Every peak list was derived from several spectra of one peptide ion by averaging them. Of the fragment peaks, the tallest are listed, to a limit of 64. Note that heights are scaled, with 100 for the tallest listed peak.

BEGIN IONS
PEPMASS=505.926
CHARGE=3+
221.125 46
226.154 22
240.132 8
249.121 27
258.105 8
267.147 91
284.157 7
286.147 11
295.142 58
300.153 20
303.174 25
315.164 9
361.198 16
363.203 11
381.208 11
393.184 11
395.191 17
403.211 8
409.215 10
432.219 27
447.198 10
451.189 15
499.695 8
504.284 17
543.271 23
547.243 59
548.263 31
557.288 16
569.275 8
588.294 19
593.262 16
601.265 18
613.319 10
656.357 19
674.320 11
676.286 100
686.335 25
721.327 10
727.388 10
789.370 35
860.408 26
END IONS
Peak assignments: 303.174 = y2; 432.219 = y3; 547.243 = y4; 676.286 = y5; 789.370 = y6; 395.191 = y6 2+; 860.408 = y7; 300.153 = b3; 557.288 = b6; 656.357 = b7; 727.388 = b8; 286.147 = y2-NH3; 258.105 = internal EQ; 315.164 = internal SGVA
Sequence: EAVLSGVALEDEQR
Chance of being right: 99%
Molecular formula: C63H106N18O25
Share of listed intensity explained: 41%

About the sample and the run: Sample origin: Zea mays. Fragmentation technique: CID.